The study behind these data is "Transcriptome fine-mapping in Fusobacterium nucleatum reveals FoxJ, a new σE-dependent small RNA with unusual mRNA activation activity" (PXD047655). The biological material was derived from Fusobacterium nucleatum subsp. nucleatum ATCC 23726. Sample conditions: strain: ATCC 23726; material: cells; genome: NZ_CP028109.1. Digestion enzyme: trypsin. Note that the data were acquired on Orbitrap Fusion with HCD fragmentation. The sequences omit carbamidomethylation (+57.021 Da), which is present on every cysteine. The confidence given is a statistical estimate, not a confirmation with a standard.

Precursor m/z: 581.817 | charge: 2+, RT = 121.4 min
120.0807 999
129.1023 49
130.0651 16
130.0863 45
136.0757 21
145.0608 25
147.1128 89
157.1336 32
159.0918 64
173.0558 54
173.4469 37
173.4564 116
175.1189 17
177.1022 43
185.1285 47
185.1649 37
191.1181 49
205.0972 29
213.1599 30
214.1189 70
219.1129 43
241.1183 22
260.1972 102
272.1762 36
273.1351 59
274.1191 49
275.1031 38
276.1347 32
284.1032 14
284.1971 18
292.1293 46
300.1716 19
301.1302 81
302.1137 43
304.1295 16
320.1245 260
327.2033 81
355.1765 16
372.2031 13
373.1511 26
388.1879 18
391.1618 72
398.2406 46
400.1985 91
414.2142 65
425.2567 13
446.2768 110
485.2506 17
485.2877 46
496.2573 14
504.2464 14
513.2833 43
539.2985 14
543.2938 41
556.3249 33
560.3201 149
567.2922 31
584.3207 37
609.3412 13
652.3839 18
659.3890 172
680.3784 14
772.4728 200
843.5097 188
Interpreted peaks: 147.11 is y1, 260.20 is y2, 446.28 is y3, 560.32 is y4, 659.39 is y5, 772.47 is y6, 843.51 is y7, 173.06 is b2, 320.12 is b3, 391.16 is b4, 504.25 is b5, 129.10 is y1-H2O, 130.09 is y1-NH3, 543.29 is y4-NH3, 302.11 is b3-H2O, 373.15 is b4-H2O, 145.06 is a2, 292.13 is a3, 157.13 is internal AL-CO, 177.10 is internal GF-CO, 185.13 is internal AL, 185.16 is internal LV-CO, 191.12 is internal FA-CO, 205.10 is internal GF, 213.16 is internal LV, 214.12 is internal VN, 219.11 is internal FA, 272.18 is internal WL-CO, 273.14 is internal NW-CO, 276.13 is internal GFA, 284.20 is internal ALV, 300.17 is internal WL, 301.13 is internal NW, 327.20 is internal LVN, 398.24 is internal ALVN, 400.20 is internal VNW, 414.21 is internal NWL, 513.28 is internal LVNW, 120.08 is imm(F), 159.09 is imm(W)
Candidate sequences:
1. DGFALVNWLK, probability 50%
2. DGFALVNWIK, probability 50%
I/L variants: identical fragment masses.
Measured neutral mass: 1161.619 Da